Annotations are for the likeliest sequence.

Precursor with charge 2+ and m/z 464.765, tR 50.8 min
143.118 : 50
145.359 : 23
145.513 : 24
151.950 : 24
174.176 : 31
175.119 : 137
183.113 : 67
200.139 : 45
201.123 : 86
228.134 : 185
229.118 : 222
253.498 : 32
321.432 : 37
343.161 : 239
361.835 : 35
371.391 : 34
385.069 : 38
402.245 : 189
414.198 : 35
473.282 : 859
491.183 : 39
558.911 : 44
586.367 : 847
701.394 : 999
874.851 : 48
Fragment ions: {"y1 +R": 175.119, "y3 +NI": 402.245, "y4 +A": 473.282, "y5 +L": 586.367, "y6 +D": 701.394, "b3 +GGL": 228.134, "b4 +D": 343.161, "a3": 200.139, "internal-LD-CO": 201.123, "internal-LD": 229.118, "internal-DLAN": 414.198}
Assignment: GGLDLANIR
Certainty: 0.99
Mods: none; Elemental formula: C39H69N13O13; Calculated mass: 927.5138 Da; Intensity explained: 88%; Bond coverage: 5 of 8; Observed mass: 927.515 Da

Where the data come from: The sample comes from Candidatus Thiodictyon syntrophicum str. Cad16. Purple sulfur bacterium str. Cad16T cultures were incubated in dialysis bags in the Lake Cadagno chemocline for three months. Samples were taken during day (light) and night (dark) to compare the proteome by label-free quantitative proteomics. The sample: strain: Cad16T; genome: GCA_002813775.1; material: cells from in situ dialysis bag culture; medium: autotrophic Pfennig's medium II; setting: Lake Cadagno chemocline, in situ. The digest was prepared with trypsin. The peptide ions were fragmented by HCD; the mass spectrometer was Q Exactive.